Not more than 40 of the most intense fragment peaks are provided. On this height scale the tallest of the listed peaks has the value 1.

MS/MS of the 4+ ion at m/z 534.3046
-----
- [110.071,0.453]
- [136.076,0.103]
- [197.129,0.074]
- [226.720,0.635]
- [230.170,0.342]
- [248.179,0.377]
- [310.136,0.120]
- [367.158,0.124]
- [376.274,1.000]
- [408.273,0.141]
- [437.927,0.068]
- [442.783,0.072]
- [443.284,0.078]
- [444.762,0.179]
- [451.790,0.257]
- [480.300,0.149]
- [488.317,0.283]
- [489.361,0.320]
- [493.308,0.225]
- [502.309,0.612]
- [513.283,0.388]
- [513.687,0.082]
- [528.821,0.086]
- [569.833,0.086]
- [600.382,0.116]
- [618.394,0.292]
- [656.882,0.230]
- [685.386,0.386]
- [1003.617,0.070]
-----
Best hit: [+229.1629]-K[+229.1629]VESTPPDGM[+15.9949]ELK[+229.1629] (confidence 99%)
Theoretical neutral mass: 2133.1960 Da
Precursor mass error: -3.1 ppm
Cleavages seen: 8 of 12
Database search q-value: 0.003
Protein match: Protein SGT1 homolog B (SGT1B, Q9SUT5)
Position in protein: 342-354
Neutral mass: 2133.189 Da
Order not fixed by the main ion series: K1-E3, P6-D8
Annotation: 230.170 whole tag, 310.136 int(PPD), 367.158 int(PPDG), 376.274 y1, 408.273 b3++, 442.783 b4-H2O++, 443.284 b4-NH3++, 451.790 b4++, 489.361 y2, 493.308 b5-H2O++, 502.309 b5++, 600.382 y3-H2O, 618.394 y3, 656.882 b8++, 685.386 b9++, 1003.617 b5

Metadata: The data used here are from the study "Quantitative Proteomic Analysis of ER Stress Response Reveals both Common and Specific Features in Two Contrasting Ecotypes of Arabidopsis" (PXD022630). Source species: Arabidopsis thaliana. Experimental condition: material: whole seedlings. Proteins were proteolysed with trypsin. Fragment spectra were generated by HCD and measured on Q Exactive.